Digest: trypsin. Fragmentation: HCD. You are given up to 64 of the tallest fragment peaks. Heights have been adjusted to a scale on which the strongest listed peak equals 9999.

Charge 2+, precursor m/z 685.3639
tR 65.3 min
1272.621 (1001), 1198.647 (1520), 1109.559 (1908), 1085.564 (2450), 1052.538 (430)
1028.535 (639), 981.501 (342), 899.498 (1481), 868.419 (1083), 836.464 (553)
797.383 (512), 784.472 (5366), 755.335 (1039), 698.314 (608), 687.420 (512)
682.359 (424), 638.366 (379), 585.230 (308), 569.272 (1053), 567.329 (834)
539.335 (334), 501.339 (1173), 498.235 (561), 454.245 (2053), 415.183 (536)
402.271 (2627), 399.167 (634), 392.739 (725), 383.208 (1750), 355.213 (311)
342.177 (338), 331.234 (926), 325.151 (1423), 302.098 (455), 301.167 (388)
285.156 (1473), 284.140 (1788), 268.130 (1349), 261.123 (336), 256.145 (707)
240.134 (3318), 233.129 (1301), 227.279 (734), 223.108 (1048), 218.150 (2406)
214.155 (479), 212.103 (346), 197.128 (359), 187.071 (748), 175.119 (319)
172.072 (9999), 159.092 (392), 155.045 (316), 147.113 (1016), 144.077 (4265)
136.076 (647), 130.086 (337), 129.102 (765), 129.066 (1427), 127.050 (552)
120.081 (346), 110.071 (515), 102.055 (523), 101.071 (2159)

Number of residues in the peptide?
The peptide has 12 residues.

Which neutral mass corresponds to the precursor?
1368.713 Da, the result of (m/z minus 1.00728) times 2.

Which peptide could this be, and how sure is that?
1. [+43.0058]-QLGEDPWVAIAK - probable

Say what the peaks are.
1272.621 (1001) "none", 1198.647 (1520) "y11", 1109.559 (1908) "none", 1085.564 (2450) "y10", 1052.538 (430) "none"
1028.535 (639) "y9", 981.501 (342) "none", 899.498 (1481) "y8", 868.419 (1083) "none", 836.464 (553) "none"
797.383 (512) "none", 784.472 (5366) "y7", 755.335 (1039) "none", 698.314 (608) "none", 687.420 (512) "y6"
682.359 (424) "none", 638.366 (379) "PWVAIA internal", 585.230 (308) "none", 569.272 (1053) "none", 567.329 (834) "PWVAI internal"
539.335 (334) "none", 501.339 (1173) "y5", 498.235 (561) "DPWV internal", 454.245 (2053) "PWVA internal", 415.183 (536) "LGED internal"
402.271 (2627) "y4", 399.167 (634) "DPW internal", 392.739 (725) "y7^2+", 383.208 (1750) "PWV internal", 355.213 (311) "none"
342.177 (338) "b3", 331.234 (926) "y3", 325.151 (1423) "b3-NH3", 302.098 (455) "GED internal", 301.167 (388) "none"
285.156 (1473) "b2", 284.140 (1788) "PW internal", 268.130 (1349) "b2-NH3", 261.123 (336) "none", 256.145 (707) "PW-CO internal"
240.134 (3318) "none", 233.129 (1301) "none", 227.279 (734) "none", 223.108 (1048) "none", 218.150 (2406) "y2"
214.155 (479) "none", 212.103 (346) "none", 197.128 (359) "none", 187.071 (748) "GE internal", 175.119 (319) "none"
172.072 (9999) "b1", 159.092 (392) "immonium W", 155.045 (316) "none", 147.113 (1016) "y1", 144.077 (4265) "a1"
136.076 (647) "none", 130.086 (337) "y1-NH3", 129.102 (765) "y1-H2O", 129.066 (1427) "none", 127.050 (552) "none"
120.081 (346) "none", 110.071 (515) "none", 102.055 (523) "immonium E", 101.071 (2159) "immonium Q"

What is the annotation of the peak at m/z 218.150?
At m/z 218.150: y2, corresponding to the last 2 residues (AK), charge 1+.

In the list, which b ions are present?
b1, b2 and b3.

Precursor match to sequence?
The calculated m/z equals 685.3592; accordingly, the error equals +6.9 ppm.